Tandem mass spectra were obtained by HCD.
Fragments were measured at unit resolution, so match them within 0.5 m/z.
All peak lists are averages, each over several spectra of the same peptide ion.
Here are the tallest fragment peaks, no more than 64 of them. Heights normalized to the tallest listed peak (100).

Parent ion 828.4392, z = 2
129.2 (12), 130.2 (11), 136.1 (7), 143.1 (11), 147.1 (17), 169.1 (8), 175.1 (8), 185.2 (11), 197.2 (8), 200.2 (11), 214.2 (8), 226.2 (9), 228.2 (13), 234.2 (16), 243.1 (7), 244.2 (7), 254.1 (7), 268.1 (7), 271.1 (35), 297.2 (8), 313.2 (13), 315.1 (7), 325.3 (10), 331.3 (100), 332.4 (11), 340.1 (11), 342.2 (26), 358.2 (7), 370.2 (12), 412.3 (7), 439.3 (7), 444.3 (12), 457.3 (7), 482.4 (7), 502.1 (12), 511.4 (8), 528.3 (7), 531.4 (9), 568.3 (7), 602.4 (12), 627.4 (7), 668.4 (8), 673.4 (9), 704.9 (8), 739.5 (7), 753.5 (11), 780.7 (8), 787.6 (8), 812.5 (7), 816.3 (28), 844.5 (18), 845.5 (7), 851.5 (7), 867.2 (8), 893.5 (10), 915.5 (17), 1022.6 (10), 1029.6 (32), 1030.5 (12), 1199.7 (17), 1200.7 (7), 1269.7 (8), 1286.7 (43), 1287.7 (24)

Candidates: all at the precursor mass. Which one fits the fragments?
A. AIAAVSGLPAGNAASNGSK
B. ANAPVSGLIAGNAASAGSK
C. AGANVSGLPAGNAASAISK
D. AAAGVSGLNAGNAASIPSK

Selected: D, AAAGVSGLNAGNAASIPSK. Totals of matched b and y ions: 6 for A, 4 for B, 4 for C and 20 for D.

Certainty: confident
Ions assigned: 331.3 is y3, 1286.7 is y14, 271.1 is b4, 1029.6 is y11, 342.2 is a5, 1287.7 is y14 isotope, 844.5 is y9, 915.5 is y10, 1199.7 is y13, 147.1 is y1, 234.2 is y2, 313.2 is y3-H2O, 129.2 is y1-H2O, 602.4 is y6, 1030.5 is y11 isotope, 370.2 is b5, 444.3 is y4, 143.1 is b2, 673.4 is y7, 531.4 is y5, 214.2 is b3, 787.6 is y8, 1269.7 is y14-NH3, 254.1 is b4-NH3, 627.4 is b8, 845.5 is y9 isotope, 243.1 is a4, 457.3 is b6, 1200.7 is y13 isotope, 439.3 is b6-H2O, 851.5 is b11-H2O, 812.5 is b10